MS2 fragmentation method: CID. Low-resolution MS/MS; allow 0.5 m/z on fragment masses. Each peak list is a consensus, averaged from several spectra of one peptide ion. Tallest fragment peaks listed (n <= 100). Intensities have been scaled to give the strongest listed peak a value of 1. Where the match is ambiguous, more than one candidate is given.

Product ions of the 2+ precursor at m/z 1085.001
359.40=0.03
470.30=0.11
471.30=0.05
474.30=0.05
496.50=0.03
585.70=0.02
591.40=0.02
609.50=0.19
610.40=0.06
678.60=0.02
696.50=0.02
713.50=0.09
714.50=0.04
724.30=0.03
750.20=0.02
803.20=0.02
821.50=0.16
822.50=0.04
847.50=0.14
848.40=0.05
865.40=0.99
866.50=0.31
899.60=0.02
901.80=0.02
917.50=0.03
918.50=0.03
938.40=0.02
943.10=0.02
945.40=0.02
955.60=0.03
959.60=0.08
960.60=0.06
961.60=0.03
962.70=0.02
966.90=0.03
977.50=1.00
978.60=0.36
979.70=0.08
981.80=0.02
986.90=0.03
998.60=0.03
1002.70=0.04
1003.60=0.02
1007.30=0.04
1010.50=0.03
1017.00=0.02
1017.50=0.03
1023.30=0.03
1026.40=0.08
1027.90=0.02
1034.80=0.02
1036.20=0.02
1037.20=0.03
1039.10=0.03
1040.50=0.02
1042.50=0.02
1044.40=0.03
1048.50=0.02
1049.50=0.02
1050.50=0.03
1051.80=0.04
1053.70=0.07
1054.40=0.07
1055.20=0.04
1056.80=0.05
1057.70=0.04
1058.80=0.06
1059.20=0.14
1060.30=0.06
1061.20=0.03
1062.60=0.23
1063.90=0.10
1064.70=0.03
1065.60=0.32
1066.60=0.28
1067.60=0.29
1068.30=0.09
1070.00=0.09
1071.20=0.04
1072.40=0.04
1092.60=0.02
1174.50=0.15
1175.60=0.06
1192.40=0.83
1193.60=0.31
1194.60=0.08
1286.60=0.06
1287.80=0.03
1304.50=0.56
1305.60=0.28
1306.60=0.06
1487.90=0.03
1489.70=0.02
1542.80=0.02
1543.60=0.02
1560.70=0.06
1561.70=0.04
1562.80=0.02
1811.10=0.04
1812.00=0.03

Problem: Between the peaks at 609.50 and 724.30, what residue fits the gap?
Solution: The separation is 114.80, consistent with aspartate (D) at residue mass 115.03.

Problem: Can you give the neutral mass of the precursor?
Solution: In daltons, 2167.987, from (m/z − 1.00728) × 2.

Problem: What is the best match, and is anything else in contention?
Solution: SRDDLYDPDDPRDLPHSR, probability 99%

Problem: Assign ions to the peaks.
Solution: 474.30 b(4) | 591.40 y(5)-H2O | 609.50 y(5) | 610.40 y(5) M+1 | 724.30 y(6) | 847.50 b(7)-H2O | 865.40 b(7) | 866.50 b(7) M+1 | 945.40 b(8)-NH3 | 977.50 y(8) | 978.60 y(8) M+1 | 1059.20 b(9)-H2O | 1092.60 y(9) | 1174.50 b(10)-H2O | 1175.60 b(10)-H2O M+1 | 1192.40 b(10) | 1193.60 b(10) M+1 | 1286.60 y(11)-H2O | 1304.50 y(11) | 1305.60 y(11) M+1 | 1560.70 b(13) | 1561.70 b(13) M+1

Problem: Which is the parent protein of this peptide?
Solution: Lipolysis-stimulated lipoprotein receptor (Lsr, Q9WU74), residues 473 to 490.

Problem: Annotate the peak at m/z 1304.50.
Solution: Ion y(11) is the peak at m/z 1304.50: the last 11 residues (PDDPRDLPHSR), charge 1+.

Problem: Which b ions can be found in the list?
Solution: b4, b7, b10 and b13.

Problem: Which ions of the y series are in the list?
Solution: y5, y6, y8, y9 and y11.